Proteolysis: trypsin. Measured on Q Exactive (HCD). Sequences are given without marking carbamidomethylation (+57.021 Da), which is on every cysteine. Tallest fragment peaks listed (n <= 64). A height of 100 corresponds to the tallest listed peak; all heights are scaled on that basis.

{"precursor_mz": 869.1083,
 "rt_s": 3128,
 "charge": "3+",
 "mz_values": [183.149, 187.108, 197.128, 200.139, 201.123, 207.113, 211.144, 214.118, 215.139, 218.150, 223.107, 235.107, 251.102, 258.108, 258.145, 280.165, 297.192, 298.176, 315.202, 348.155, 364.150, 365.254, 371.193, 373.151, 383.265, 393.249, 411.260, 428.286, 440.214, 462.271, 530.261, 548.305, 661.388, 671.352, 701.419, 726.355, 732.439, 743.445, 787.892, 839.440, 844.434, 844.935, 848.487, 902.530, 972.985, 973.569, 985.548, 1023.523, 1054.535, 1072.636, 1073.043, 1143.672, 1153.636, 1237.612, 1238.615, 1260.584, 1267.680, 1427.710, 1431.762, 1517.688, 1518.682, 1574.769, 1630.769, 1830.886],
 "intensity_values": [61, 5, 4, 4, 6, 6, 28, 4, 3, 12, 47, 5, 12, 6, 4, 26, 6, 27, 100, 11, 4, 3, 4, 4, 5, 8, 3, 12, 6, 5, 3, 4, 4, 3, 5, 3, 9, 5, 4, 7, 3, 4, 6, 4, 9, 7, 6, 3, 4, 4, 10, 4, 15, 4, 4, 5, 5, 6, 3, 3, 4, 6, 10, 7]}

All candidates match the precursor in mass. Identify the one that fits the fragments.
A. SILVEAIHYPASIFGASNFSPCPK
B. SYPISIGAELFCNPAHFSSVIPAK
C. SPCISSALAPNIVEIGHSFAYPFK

B, i.e. SYPISIGAELFCNPAHFSSVIPAK.

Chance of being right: 0.99
Labelled peaks:
183.149  int. PI-CO
187.108  int. SV
200.139  y2-H2O
201.123  y2-NH3
207.113  int. FS-CO
211.144  int. PI
218.150  y2
223.107  a2
235.107  int. FS
251.102  b2
258.108  int. GAE
258.145  int. SIG
297.192  y3-H2O
298.176  y3-NH3
315.202  y3
348.155  b3
371.193  int. IGAE
411.260  y4-NH3
428.286  y4
530.261  b5-H2O
701.419  y7
787.892  y14²⁺
844.434  y15²⁺
844.935  y15²⁺ M+1
848.487  y8
972.985  y18²⁺
985.548  y9
1073.043  y20²⁺
1153.636  y11
1267.680  y12
1427.710  y13
1574.769  y14